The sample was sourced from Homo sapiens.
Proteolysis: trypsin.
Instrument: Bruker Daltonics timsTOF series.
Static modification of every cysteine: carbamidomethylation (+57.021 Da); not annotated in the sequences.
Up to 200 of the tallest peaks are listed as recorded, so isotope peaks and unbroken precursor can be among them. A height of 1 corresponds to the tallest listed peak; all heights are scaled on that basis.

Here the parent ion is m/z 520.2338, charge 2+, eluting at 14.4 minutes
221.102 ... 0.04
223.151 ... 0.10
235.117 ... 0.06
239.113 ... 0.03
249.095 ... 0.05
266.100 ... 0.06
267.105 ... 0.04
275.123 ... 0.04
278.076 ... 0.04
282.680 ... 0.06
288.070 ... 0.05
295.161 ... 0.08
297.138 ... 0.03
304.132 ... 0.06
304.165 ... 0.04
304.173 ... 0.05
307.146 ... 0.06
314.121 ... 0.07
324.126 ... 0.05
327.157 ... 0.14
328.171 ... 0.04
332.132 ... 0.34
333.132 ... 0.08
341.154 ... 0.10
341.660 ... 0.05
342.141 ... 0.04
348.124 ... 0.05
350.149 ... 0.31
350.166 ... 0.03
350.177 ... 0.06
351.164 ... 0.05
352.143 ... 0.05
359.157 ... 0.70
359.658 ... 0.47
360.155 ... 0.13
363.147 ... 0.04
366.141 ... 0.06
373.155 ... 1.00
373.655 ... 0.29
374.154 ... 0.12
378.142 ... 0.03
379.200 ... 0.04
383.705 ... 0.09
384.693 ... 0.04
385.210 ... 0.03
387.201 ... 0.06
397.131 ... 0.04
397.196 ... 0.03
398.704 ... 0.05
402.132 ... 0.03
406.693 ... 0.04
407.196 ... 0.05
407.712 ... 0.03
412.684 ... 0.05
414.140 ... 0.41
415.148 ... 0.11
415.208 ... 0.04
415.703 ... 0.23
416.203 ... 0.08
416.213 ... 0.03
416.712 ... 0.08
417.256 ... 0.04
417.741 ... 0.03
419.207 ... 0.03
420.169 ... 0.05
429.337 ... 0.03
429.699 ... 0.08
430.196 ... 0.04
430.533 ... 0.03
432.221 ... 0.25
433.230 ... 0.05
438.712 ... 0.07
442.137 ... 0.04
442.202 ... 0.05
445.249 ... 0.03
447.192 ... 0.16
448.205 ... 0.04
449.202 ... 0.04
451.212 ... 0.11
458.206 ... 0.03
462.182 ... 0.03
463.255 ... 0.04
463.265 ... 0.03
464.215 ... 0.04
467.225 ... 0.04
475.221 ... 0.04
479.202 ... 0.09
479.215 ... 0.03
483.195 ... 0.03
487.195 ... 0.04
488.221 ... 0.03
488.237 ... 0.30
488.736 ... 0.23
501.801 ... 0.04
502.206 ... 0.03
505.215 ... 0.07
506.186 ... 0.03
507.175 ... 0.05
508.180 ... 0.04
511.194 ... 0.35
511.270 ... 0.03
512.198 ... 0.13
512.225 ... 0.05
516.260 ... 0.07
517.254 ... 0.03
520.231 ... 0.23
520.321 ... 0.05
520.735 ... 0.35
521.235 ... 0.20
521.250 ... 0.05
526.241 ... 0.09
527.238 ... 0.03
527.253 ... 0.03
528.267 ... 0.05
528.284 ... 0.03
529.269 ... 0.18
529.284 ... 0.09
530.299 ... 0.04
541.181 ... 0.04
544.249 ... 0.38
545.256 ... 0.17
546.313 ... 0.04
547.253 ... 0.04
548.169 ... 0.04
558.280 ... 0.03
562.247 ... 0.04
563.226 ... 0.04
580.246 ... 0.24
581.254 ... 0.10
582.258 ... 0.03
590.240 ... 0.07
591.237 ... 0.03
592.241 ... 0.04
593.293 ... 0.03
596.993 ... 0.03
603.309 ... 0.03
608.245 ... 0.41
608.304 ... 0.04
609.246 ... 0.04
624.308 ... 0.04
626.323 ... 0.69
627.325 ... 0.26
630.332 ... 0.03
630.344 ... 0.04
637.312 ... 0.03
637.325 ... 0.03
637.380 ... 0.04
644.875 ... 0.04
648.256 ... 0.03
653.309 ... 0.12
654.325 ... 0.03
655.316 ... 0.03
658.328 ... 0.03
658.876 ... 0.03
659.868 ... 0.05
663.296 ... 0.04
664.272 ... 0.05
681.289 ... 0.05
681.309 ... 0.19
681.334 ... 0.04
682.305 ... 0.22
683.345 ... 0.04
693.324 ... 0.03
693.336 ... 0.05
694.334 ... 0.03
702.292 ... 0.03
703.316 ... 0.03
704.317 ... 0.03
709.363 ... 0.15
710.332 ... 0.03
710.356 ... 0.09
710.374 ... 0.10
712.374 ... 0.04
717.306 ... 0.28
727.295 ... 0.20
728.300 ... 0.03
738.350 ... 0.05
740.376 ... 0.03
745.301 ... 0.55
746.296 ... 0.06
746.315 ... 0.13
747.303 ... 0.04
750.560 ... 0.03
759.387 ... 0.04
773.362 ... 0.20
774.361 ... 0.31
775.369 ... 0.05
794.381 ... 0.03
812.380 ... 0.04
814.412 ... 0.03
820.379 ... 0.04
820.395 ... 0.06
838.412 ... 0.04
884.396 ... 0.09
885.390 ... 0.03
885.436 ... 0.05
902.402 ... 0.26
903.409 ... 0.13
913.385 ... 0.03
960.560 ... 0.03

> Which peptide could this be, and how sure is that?
HEM[Oxidation]PPHIY [0.99]

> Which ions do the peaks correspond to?
239.113,a(2)
249.095,b(2)-H2O
295.161,y(2)
373.155,b(6) 2+
373.655,b(6) 2+ iso1
374.154,b(6) 2+ iso2
414.140,b(3)
429.699,b(7) 2+
430.196,b(7) 2+ iso1
432.221,y(3)
445.249,int(PPHI)
447.192,b(4)-CH4SO
479.202,int(M[Oxidation]PPH)
483.195,a(4)
488.237,precursor-CH4SO 2+
488.736,precursor-CH4SO 2+ iso1
511.194,b(4)
512.198,b(4) iso1
520.231,precursor 2+
529.269,y(4)
544.249,b(5)-CH4SO
545.256,b(5)-CH4SO iso1
580.246,a(5)
581.254,a(5) iso1
582.258,a(5) iso2
590.240,b(5)-H2O
608.245,b(5)
609.246,b(5) iso1
626.323,y(5)
627.325,y(5) iso1
681.309,b(6)-CH4SO
709.363,y(6)-CH4SO
717.306,a(6)
727.295,b(6)-H2O
728.300,b(6)-H2O iso1
745.301,b(6)
773.362,y(6)
884.396,y(7)-H2O
902.402,y(7)
903.409,y(7) iso1

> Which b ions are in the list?
b3, b4, b5, b6 and b7.